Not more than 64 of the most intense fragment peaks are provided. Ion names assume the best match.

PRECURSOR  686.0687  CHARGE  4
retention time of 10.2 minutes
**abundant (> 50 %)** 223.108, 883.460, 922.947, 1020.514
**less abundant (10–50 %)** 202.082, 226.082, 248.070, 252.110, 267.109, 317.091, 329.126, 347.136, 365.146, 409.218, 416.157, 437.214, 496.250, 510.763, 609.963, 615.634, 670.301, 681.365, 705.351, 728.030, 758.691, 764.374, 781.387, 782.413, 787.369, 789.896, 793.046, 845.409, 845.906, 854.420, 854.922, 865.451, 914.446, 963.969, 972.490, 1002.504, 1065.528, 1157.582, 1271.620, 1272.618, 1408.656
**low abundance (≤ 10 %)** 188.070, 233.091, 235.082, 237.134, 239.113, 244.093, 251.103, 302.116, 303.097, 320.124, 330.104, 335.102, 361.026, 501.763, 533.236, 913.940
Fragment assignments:
y3: 409.218
y4: 496.250
y5: 681.365
y6: 782.413
y7: 883.460
y8: 1020.514
y8^2: 510.763
y9: 1157.582
y10: 1271.620
y13^2: 789.896
y14^2: 854.420
y15^2: 922.947
y15^3: 615.634
y16^2: 972.490
y18^2: 1065.528
y20^3: 793.046
b2: 202.082
b3: 365.146
y7-H2O: 865.451
y8-H2O: 1002.504
y8-H2O^2: 501.763
y13-NH3^2: 781.387
y14-H2O^2: 845.409
y14-NH3^2: 845.906
y15-H2O^2: 913.940
y15-NH3^2: 914.446
y16-NH3^2: 963.969
b3-H2O: 347.136
int(SY-CO): 223.108
int(SY-H2O): 233.091
int(VH): 237.134
int(HT): 239.113
int(SC(cam)): 248.070
int(SY): 251.103
int(HN): 252.110
int(HE): 267.109
int(SC(cam)S-H2O): 317.091
int(SC(cam)S): 335.102
int(HEGL): 437.214
y14^2 isotope: 854.922
y10 isotope: 1272.618
Putative peptide: NSYSC(cam)SVVHEGLHNHHTTK(cam)SFSR
Confidence: 0.90
Modifications: carbamidomethylation on C5 and carbamidomethylation on K19; Elemental formula: C115H173N39O38S; Monoisotopic mass: 2740.2524 Da; Error: -2.5 ppm; Share of listed intensity explained: 82%; Backbone bonds with an ion: 15 of 22

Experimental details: Derived from Homo sapiens. Nuclear extracts of stably transfected MCF-7 cells immunoprecipitated with anti-PTEN or normal IgG antibody, then LC-MS/MS on a Q Exactive. Conditions of this sample: strain: MCF-7; material: nuclear extract; extract: immunoprecipitate. Cleaved with trypsin. Instrument: Q Exactive; fragmentation: HCD.